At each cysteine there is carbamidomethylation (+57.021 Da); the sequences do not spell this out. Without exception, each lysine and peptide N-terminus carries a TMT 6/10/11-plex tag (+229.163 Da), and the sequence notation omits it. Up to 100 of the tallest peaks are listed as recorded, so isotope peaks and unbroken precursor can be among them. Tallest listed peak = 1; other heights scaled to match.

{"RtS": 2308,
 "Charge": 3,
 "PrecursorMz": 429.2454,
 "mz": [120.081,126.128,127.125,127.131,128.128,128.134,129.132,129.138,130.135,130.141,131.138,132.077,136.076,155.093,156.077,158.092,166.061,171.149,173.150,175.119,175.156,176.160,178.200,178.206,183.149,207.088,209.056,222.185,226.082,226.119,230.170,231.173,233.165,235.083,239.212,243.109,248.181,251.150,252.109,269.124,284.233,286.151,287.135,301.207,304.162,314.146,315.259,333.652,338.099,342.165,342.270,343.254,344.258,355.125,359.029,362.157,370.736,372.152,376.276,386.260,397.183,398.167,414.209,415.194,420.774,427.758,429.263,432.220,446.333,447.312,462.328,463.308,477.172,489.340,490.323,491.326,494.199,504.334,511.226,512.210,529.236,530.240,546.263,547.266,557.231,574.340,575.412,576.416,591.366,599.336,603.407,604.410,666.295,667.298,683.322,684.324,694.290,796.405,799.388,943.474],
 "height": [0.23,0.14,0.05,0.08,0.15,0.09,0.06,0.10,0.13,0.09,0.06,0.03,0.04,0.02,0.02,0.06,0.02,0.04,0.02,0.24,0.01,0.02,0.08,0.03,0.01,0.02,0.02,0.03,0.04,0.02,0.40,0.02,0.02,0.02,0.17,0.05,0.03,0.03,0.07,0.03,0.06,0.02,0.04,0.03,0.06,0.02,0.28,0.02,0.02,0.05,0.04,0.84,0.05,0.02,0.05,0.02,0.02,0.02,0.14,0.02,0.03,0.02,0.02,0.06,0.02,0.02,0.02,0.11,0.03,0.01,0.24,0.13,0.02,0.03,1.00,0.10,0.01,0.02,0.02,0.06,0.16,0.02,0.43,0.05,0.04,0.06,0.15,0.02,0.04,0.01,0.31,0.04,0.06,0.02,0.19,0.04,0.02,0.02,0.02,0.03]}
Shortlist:
1. LFIHNQER	very high, 99%
Modified residues: only the fixed ones
Mass error: +0.2 ppm
Intensity explained: 78%
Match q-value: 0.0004
Residues the ladder does not order: none
Peak assignments:
mz,ion
175.119,y1
304.162,y2
432.220,y3
546.263,y4
683.322,y5
342.165,y5++
796.405,y6
943.474,y7
343.254,b1
490.323,b2
603.407,b3
370.736,b4++
158.092,y1-NH3
286.151,y2-H2O
287.135,y2-NH3
414.209,y3-H2O
415.194,y3-NH3
529.236,y4-NH3
666.295,y5-NH3
333.652,y5-NH3++
315.259,a1
462.328,a2
575.412,a3
243.109,int. NQ
251.150,int. IH
252.109,int. HN
372.152,int. NQE
120.081,imm(F)
230.170,tag ion
126.128,reporter
127.125,reporter
127.131,reporter
128.128,reporter
128.134,reporter
129.132,reporter
129.138,reporter
130.135,reporter
130.141,reporter
131.138,reporter
231.173,tag ion M+1
344.258,b1 M+1
491.326,b2 M+1
530.240,y4-NH3 M+1
547.266,y4 M+1
576.416,a3 M+1
604.410,b3 M+1
667.298,y5-NH3 M+1
684.324,y5 M+1

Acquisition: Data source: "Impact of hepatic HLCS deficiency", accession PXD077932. The sample comes from Mus musculus. The sample: run type: fraction series; material: liver; genotype: Hlcs floxed; time: 24 h fasted; tmt mix: eGFP-injected control and iCre-injected Hlcs liver knockout; fraction: 9. The proteins were cleaved with trypsin. Which instrument and fragmentation? Orbitrap Fusion Lumos and HCD.